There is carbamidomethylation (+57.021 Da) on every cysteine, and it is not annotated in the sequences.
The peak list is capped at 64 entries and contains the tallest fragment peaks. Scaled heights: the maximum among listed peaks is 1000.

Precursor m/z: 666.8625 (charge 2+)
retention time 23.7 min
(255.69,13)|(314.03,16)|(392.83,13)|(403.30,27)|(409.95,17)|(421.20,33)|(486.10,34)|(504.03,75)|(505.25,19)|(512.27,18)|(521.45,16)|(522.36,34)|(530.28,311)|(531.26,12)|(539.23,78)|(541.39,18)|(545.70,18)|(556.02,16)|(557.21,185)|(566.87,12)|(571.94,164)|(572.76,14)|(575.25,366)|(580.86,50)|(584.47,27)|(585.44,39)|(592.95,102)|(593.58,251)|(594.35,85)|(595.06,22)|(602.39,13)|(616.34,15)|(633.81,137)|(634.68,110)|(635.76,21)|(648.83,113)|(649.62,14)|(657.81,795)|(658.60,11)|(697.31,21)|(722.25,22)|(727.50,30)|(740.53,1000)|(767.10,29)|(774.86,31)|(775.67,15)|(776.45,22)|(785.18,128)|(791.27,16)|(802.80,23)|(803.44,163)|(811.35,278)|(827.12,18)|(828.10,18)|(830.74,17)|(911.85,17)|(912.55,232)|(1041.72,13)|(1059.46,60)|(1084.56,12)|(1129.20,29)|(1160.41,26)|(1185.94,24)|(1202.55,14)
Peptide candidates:
#1 TATFTAPIPAGTGK [high, 99%]
Mods: none
Precursor mass error: +1.4 ppm
Matched intensity: 68%
Bond coverage: 6 of 13
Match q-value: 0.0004
From protein: Clostridial hydrophobic W (FXB42_07820, A0A5D0WNU2)
Protein positions: 505-518
Termini: one end was not made by the enzyme
Residues the ladder does not order: T1-A2, P7-I8, P9-K14
Labelled peaks: 530.28 y6 | 740.53 y8 | 811.35 y9 | 912.55 y10 | 1059.46 y11 | 580.86 y12++ | 421.20 b4 | 522.36 b5 | 593.58 b6 | 803.44 b8 | 571.94 y12-H2O++ | 403.30 b4-H2O | 575.25 b6-H2O | 657.81 parent-H2O++ | 531.26 y6 M+1

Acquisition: Species in the dataset: Acetobacterium wieringae and Anaerotignum neopropionicum DSM 3847. The sample: strain: Acetobacterium wieringae strain JM + Anaerotignum neopropionicum DSM 3847; material: cell pellet; treatment: carbon monoxide with 20 mM acetate; medium: basal medium with 1 mM formate, 0.1 g/L yeast extract, 20 mM acetate, CO/N2/CO2 (50:30:20) headspace; time: day 4; extract: SDS lysate, in-gel trypsin digest; fraction: gel slice 1. The sample was digested using trypsin. Instrument: LTQ Orbitrap, CID. Low-resolution MS/MS; allow 0.5 m/z on fragment masses.